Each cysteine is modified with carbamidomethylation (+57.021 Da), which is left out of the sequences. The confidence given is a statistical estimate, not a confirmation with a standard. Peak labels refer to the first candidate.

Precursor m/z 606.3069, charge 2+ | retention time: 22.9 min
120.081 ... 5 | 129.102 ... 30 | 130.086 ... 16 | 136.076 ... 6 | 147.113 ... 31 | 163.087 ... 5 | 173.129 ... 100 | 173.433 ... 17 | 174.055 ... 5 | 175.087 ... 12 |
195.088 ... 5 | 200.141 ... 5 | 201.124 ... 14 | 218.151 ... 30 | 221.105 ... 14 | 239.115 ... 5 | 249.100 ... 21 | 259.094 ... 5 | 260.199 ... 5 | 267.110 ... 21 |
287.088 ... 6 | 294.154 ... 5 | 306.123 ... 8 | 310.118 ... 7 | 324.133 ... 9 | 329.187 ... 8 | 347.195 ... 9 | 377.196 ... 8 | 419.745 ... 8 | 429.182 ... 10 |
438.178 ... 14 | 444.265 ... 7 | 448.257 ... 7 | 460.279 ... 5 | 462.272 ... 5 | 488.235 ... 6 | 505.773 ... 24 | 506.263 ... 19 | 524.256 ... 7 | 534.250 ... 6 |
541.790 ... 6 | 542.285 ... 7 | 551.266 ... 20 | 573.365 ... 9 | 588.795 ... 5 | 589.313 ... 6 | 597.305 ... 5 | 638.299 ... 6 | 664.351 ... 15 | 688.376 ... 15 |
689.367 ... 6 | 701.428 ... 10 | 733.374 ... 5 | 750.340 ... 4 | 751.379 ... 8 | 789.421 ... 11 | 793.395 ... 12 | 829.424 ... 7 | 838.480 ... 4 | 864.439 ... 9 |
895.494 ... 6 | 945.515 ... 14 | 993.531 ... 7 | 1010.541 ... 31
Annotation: 147.11 [y1 +K] | 260.20 [y2 +I] | 462.27 [y3 +W[+15.9949]] | 688.38 [y5 +PE] | 789.42 [y6 +T] | 945.52 [y8 +GV] | 541.79 [y9^2+ +H] | 267.11 [b2 +EH] | 324.13 [b3 +G] | 524.26 [b5 +VT] | 750.34 [b7 +PE] | 129.10 [y1-H2O] | 130.09 [y1-NH3] | 444.27 [y3-H2O] | 249.10 [b2-H2O] | 306.12 [b3-H2O] | 239.12 [a2] | 597.31 [parent-H2O^2+] | 429.18 [internal-PEW[+15.9949]]
Peptide call: EHGVTPEW[+15.9949]IK, good, 90%
Mods: oxidation on W8
Elemental formula: C55H82N14O17
Theoretical neutral mass: 1210.5982 Da
Precursor error: +0.8 ppm
Share of listed intensity explained: 30%
Backbone bonds with an ion: 8 of 9
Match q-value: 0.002
From protein: Acetyl-CoA C-acetyltransferase (atoB, D5RE94)
Protein positions: 334-343
Stretches of unproven order: P6-E7

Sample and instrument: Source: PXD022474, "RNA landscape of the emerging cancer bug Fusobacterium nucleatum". Sample from Fusobacterium nucleatum subsp. nucleatum ATCC 23726. Recorded for this sample: strain: ATCC 23726. Peptides were generated by digestion with trypsin. Fragmentation was carried out by HCD, with Orbitrap Fusion as the instrument.